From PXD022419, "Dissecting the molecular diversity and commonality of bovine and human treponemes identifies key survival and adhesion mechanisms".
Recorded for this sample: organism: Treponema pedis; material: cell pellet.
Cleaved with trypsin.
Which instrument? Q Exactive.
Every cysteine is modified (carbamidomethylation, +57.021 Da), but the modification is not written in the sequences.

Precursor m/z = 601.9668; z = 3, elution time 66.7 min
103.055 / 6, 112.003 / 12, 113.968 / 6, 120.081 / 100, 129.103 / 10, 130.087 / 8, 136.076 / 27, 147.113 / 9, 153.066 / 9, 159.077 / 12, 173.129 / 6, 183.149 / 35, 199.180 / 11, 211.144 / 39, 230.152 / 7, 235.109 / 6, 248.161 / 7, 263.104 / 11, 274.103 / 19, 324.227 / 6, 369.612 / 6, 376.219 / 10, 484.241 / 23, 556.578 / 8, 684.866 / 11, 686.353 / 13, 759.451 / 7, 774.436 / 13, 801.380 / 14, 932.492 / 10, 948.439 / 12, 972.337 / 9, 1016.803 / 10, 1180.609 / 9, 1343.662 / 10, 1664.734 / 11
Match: TGDPLLTSAFDFYGATK - 99%
Modifications: none
Formula: C83H122N18O27
Theoretical neutral mass: 1802.8727 Da
Mass error: +3.3 ppm
Matched intensity: 71%
Backbone bonds with an ion: 9 of 16
Stretches of unproven order: T1-G2, P4-L5, L6-A9, F12-Y13, G14-A15
Matched peaks: 120.081 F immonium, 211.144 internal-PL, 183.149 internal-PL-CO, 136.076 Y immonium, 484.241 b5, 274.103 b3, 801.380 y7, 686.353 y6, 159.077 b2, 948.439 y8, 263.104 internal-FD, 129.103 y1-H2O, 376.219 y4, 147.113 y1, 130.087 y1-NH3, 230.152 y2-H2O, 248.161 y2, 235.109 internal-FD-CO, 324.227 internal-PLL